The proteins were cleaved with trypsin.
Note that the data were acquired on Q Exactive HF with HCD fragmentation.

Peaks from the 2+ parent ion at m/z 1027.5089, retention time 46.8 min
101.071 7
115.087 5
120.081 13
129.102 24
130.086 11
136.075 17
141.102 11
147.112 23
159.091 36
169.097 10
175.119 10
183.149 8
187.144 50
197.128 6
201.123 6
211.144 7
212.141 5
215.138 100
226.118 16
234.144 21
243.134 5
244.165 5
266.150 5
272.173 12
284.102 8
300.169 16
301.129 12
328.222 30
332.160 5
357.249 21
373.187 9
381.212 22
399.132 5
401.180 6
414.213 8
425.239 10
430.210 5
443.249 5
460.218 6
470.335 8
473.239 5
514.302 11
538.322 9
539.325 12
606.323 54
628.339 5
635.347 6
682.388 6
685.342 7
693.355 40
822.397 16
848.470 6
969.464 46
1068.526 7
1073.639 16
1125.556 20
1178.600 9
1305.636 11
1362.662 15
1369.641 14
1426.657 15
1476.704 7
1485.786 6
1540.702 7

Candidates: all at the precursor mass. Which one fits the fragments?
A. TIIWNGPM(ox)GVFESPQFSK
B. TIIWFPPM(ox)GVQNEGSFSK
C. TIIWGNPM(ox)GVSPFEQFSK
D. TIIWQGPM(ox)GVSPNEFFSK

TIIWNGPM(ox)GVFESPQFSK, candidate A. Match counts for b and y ions: 16 for A, 7 for B, 11 for C and 7 for D.

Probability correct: 99%
Assignments: b_2 (215.138), y_5 (606.323), a_2 (187.144), y_8 (969.464), y_6 (693.355), immonium W (159.091), b_3 (328.222), y_1-H2O (129.102), y_1 (147.112), y_3 (381.212), y_2 (234.144), y_10 (1125.556), internal PQ (226.118), y_7 (822.397), internal IW (300.169), y_13 (1426.657), y_13-CH4SO (1362.662), y_12 (1369.641), immonium F (120.081), internal IW-CO (272.173), internal WN (301.129), y_1-NH3 (130.086), y_12-CH4SO (1305.636), b_4 (514.302), internal PQF (373.187), internal IWN (414.213), y_14 (1540.702), y_9 (1068.526), y_14-CH4SO (1476.704), immonium Q (101.071), b_2-H2O (197.128), internal SPQF (460.218), b_5 (628.339)